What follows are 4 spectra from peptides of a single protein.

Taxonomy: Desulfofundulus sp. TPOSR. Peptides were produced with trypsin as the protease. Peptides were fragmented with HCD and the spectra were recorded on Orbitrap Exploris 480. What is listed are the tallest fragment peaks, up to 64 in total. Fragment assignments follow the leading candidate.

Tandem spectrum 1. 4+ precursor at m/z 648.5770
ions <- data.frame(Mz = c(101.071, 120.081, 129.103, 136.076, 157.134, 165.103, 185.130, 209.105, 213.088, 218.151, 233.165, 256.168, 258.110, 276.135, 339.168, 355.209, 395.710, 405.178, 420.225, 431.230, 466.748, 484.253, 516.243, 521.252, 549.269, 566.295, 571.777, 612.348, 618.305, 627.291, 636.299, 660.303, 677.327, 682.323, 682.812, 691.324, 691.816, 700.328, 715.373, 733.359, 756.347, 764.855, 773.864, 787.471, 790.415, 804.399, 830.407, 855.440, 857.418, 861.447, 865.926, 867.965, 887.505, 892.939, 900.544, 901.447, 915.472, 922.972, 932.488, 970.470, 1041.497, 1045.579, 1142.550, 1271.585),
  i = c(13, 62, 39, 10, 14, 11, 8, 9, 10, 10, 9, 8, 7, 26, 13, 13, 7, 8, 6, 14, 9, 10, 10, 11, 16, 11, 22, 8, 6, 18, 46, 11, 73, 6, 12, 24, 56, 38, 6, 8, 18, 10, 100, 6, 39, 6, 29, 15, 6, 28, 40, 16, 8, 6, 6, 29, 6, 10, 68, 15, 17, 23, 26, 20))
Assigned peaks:
101.071  immonium Q
120.081  immonium F
129.103  y1-18
136.076  immonium Y
157.134  int. IA-28
185.130  int. IA
209.105  int. HA
218.151  y2
256.168  int. IAA
258.110  int. EQ
276.135  int. FQ
339.168  b6^2+
355.209  y3
395.710  b7^2+
405.178  int. FQE
420.225  b4
431.230  b8^2+
466.748  b9^2+
484.253  y4
516.243  y13^3+
521.252  y9^2+
549.269  b5
571.777  y10^2+
612.348  y5
627.291  y11-18^2+
636.299  y11^2+
660.303  b6-17
677.327  b6
691.324  y12-18^2+
691.816  y12-17^2+
700.328  y12^2+
764.855  y13-18^2+
773.864  y13^2+
790.415  b7
830.407  y14^2+
855.440  y7
857.418  y15-17^2+
861.447  b8
865.926  y15^2+
892.939  y16-17^2+
901.447  y16^2+
915.472  b9-17
932.488  b9
970.470  y8
1041.497  y9
1045.579  b10
1142.550  y10
1271.585  y11
Possible identities:
1. KAGYEQIAAIFQETADNEKEHAK (confidence 0.99)

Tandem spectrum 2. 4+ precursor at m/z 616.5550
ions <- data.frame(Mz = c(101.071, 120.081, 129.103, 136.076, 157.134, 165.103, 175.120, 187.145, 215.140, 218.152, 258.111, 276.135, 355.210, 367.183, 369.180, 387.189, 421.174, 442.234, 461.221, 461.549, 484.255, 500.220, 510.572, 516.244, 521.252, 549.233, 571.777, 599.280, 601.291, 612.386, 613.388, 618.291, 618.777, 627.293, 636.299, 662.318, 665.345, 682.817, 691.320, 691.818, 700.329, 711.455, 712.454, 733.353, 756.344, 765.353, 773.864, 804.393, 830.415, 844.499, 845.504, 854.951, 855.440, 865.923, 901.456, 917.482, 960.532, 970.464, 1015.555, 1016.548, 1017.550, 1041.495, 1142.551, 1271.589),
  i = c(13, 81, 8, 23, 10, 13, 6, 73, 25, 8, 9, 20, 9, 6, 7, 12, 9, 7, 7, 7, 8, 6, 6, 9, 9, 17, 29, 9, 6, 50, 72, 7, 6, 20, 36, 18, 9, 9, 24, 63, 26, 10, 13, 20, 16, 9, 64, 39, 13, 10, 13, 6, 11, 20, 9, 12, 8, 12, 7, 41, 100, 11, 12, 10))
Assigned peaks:
101.071  a2
120.081  immonium F
129.103  y1-18
136.076  immonium Y
218.152  y2
258.111  int. EQ
276.135  int. FQ
355.210  y3
369.180  int. EKE-18
387.189  int. EKE
421.174  b4
442.234  int. EQIA
484.255  y4
516.244  y13^3+
521.252  y9^2+
549.233  b5
571.777  y10^2+
601.291  y16^3+
627.293  y11-18^2+
636.299  y11^2+
662.318  b6
691.320  y12-18^2+
691.818  y12-17^2+
700.329  y12^2+
733.353  b7
765.353  y13-17^2+
773.864  y13^2+
804.393  b8
830.415  y14^2+
855.440  y7
865.923  y15^2+
901.456  y16^2+
917.482  b9
970.464  y8
1041.495  y9
1142.551  y10
1271.589  y11
Possible identities:
1. AGYEQIAAIFQETADNEKEHAK (confidence 0.99)

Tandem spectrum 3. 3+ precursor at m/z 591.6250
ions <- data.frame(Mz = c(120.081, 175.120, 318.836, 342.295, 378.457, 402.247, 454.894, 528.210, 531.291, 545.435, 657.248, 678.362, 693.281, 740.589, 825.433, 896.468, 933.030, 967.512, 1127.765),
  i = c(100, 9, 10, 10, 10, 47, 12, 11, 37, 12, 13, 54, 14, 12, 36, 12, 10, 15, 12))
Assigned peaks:
120.081  immonium F
175.120  y1
402.247  y4
531.291  y5
678.362  y6
693.281  b6
825.433  y7
896.468  y8
967.512  y9
Possible identities:
1. EEGFTEIAAFFEGVAR (confidence 0.99)

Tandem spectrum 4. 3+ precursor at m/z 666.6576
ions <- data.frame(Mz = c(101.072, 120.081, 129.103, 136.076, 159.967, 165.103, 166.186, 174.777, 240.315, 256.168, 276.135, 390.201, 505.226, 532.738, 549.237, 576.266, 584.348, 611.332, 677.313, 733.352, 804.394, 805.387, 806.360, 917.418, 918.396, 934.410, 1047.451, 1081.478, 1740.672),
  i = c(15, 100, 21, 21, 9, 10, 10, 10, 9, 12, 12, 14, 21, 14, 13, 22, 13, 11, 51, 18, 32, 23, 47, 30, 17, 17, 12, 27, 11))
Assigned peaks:
101.072  a2
120.081  immonium F
129.103  y1-18
136.076  immonium Y
256.168  int. IAA
276.135  int. FQ
390.201  y3
505.226  y4
532.738  y9-17^2+
549.237  b5
576.266  y5
677.313  y6
733.352  b7
804.394  b8
806.360  y7
934.410  y8
1081.478  y9
Possible identities:
1. AGYEQIAAIFQETADNEK (confidence 0.99)

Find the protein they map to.
Rubrerythrin (SAMN02745219_03239, A0A1M6LTK3, Desulfofundulus thermosubterraneus).

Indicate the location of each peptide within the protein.
KAGYEQIAAIFQETADNEKEHAK (36-58), AGYEQIAAIFQETADNEK (37-54), AGYEQIAAIFQETADNEKEHAK (37-58), EEGFTEIAAFFEGVAR (98-113).

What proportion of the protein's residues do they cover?
They cover 22% of the protein, 39 of its 178 residues.